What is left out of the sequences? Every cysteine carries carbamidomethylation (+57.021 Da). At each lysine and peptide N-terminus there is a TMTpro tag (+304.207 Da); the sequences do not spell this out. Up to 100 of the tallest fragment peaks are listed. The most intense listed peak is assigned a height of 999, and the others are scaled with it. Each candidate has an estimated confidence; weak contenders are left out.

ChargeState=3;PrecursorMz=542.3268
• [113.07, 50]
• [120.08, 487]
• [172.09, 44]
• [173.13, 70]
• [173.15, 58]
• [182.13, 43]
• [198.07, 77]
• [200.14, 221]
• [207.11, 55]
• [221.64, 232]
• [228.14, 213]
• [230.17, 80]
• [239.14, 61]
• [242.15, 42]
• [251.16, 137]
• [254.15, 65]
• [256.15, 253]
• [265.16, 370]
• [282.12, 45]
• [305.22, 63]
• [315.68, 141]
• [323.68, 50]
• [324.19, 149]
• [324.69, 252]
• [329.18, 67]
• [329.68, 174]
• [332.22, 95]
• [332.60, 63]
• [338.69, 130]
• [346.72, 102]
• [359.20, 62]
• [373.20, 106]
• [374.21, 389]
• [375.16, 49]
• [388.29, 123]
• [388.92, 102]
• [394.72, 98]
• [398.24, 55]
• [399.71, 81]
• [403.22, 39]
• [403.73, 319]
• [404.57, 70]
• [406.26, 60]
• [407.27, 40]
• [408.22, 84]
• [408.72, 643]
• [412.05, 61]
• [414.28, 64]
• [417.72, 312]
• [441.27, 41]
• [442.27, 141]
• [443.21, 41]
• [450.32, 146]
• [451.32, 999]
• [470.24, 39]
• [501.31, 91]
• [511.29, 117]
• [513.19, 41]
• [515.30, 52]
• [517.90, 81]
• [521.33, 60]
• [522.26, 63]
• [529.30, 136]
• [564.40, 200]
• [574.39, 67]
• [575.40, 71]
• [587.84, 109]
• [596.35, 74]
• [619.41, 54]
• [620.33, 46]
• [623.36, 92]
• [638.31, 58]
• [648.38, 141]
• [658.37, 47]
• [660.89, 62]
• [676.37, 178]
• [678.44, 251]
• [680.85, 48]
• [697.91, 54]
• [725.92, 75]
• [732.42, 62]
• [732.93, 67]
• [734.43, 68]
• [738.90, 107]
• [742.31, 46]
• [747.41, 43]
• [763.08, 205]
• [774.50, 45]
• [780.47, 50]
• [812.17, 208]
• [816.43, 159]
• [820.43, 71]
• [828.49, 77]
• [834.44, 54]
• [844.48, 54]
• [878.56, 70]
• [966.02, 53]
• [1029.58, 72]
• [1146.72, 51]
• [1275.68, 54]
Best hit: HSFASLNIK
Assignment confidence: 99%
Modifications: only the fixed ones
Molecular formula: C62[13C]14H123N15[15N]4O19
Monoisotopic mass: 1623.9594 Da
Intensity explained: 52%
Cleavages seen: 8 of 8
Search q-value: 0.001
Source protein: Peripherin (PRPH, P41219)
Position in protein: 412-420
Species: Homo sapiens
Precursor neutral mass: 1623.959 Da
Specificity: one end was not made by the enzyme
Fragment matches: 120.08 (immonium F) | 200.14 (int LN-CO) | 221.64 (b(1)++) | 228.14 (int LN) | 256.15 (b(2)-H2O++) | 265.16 (b(2)++) | 305.22 (intact tag) | 329.68 (b(3)-H2O++) | 338.69 (b(3)++) | 374.21 (b(4)++) | 408.72 (b(5)-H2O++) | 414.28 (a(1)) | 417.72 (b(5)++) | 442.27 (b(1)) | 451.32 (y(1)) | 501.31 (a(2)) | 511.29 (b(2)-H2O) | 529.30 (b(2)) | 564.40 (y(2)) | 648.38 (a(3)) | 658.37 (b(3)-H2O) | 676.37 (b(3)) | 678.44 (y(3)) | 747.41 (b(4)) | 774.50 (y(4)-NH3) | 816.43 (b(5)-H2O) | 834.44 (b(5)) | 878.56 (y(5))

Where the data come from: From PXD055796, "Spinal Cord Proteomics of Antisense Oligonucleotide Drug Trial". Taxon: Homo sapiens. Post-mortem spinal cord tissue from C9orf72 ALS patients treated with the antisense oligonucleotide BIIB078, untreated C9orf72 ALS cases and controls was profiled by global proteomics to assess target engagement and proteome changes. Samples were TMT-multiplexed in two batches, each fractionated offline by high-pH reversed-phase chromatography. Protease for the digest: trypsin. Fragment spectra were generated by HCD and measured on Orbitrap Astral.